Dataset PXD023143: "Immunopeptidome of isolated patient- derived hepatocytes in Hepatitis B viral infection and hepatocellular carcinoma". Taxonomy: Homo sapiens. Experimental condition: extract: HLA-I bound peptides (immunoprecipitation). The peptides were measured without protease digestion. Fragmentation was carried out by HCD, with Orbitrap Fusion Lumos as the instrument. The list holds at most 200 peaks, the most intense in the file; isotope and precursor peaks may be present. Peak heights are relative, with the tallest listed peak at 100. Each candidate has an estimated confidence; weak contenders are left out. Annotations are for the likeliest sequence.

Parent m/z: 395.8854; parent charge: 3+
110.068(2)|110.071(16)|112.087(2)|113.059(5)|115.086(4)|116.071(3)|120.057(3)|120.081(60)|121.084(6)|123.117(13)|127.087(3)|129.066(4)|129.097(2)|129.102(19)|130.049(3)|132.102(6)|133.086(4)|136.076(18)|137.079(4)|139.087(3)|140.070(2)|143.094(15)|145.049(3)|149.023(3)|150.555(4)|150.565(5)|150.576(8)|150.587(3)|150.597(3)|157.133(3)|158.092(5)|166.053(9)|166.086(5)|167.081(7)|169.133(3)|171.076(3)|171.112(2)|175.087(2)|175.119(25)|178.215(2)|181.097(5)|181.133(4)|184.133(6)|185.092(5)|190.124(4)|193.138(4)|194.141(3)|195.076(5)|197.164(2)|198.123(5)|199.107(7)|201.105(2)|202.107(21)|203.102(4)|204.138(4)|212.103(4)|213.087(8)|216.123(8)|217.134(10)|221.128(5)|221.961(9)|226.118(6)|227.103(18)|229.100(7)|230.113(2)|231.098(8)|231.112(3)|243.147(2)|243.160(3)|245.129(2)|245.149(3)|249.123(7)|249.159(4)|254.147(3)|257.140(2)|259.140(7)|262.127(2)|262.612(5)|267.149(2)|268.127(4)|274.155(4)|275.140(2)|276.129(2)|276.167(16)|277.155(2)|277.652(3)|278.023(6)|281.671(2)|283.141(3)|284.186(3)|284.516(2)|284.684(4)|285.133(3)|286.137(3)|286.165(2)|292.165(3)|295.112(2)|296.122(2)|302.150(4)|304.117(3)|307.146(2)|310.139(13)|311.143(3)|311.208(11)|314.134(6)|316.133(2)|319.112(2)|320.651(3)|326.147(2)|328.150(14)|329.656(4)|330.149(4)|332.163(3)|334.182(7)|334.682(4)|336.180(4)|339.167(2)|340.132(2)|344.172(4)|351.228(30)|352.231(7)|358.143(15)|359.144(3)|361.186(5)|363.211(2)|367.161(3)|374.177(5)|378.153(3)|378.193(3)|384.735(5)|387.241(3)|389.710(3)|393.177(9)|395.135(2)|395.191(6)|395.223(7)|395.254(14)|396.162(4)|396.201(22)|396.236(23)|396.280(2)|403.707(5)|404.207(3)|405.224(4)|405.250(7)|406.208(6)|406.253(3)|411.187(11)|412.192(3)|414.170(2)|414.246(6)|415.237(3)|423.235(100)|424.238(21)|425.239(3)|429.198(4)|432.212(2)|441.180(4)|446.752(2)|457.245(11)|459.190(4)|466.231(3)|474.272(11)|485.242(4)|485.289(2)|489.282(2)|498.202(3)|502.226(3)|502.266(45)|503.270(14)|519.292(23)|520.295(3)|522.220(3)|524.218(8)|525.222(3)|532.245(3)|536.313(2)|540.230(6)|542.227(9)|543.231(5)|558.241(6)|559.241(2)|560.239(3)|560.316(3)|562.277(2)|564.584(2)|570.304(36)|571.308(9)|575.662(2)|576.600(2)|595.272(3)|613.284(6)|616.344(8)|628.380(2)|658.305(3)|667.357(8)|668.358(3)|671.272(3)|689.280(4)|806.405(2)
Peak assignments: 112.087 is Imm-R-NH3; 120.081 is Imm-F; 121.084 is Imm-F M+1; 136.076 is Imm-Y; 137.079 is Imm-Y M+1; 158.092 is y1-NH3; 175.119 is y1; 259.140 is y2-NH3; 274.155 is b2-H2O; 275.140 is b2-NH3; 276.167 is y2; 292.165 is b2; 334.182 is y5++; 334.682 is y5++ M+1; 387.241 is b3-H2O; 405.224 is y3-H2O; 405.250 is b3; 406.208 is y3-NH3; 406.253 is b3 M+1; 423.235 is y3; 424.238 is y3 M+1; 425.239 is y3 M+2; 502.266 is b4-NH3; 503.270 is b4-NH3 M+1; 519.292 is b4; 520.295 is b4 M+1; 570.304 is y4; 571.308 is y4 M+1; 616.344 is b5; 667.357 is y5; 668.358 is y5 M+1
Matches:
1. KYLNPFFTR: 99%
Modifications: none; Error: +0.1 ppm; Share of listed intensity explained: 35%; Bond coverage: 7 of 8; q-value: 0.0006; Organism: Homo sapiens